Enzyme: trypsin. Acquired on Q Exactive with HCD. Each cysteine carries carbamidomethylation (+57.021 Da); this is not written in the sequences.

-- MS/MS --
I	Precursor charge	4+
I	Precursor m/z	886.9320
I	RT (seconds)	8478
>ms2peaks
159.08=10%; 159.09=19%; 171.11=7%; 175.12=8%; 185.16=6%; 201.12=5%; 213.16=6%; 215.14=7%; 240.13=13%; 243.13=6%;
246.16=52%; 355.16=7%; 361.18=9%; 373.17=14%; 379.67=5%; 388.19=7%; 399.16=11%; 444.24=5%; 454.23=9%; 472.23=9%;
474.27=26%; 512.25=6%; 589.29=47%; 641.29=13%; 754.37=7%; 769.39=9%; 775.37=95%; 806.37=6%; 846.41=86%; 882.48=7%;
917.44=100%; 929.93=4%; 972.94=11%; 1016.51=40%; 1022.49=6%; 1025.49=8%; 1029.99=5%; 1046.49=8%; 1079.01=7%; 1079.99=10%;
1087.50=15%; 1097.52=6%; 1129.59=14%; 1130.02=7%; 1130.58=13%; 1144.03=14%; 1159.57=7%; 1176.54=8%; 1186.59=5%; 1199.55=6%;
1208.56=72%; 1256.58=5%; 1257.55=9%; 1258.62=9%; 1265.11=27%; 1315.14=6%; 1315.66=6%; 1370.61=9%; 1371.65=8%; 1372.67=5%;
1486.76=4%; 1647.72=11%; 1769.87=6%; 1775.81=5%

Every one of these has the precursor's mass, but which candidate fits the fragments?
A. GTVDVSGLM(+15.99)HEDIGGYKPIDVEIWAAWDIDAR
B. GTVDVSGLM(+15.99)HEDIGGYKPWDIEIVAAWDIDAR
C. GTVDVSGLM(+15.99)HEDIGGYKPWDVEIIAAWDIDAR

Best fit: B
Compare the matched b and y ions: 17 for A, 26 for B and 20 for C.

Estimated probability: 0.98
Explained peaks:
175.12	y1+
246.16	y2+
361.18	y3+
474.27	y4+
589.29	y5+
775.37	y6+
388.19	y6++
846.41	y7+
917.44	y8+
1016.51	y9+
1129.59	y10+
1258.62	y11+
1486.76	y13+
1769.87	y15+
159.08	b2+
373.17	b4+
472.23	b5+
1257.55	b12+
1370.61	b13+
1647.72	b16+
1775.81	b17+
1029.99	b19++
1087.50	b20++
1144.03	b21++
1208.56	b22++
1265.11	b23++
379.67	y6-NH3++
240.13	b3-H2O+
355.16	b4-H2O+
454.23	b5-H2O+
1199.55	b22-H2O++
1256.58	b23-NH3++
444.24	a5+
171.11	GL internal
185.16	IV-CO internal
201.12	TV internal
213.16	IV internal
215.14	IE-CO internal
243.13	IE internal
399.16	PWD internal
512.25	PWDI internal
641.29	PWDIE internal
754.37	PWDIEI internal
159.09	imm W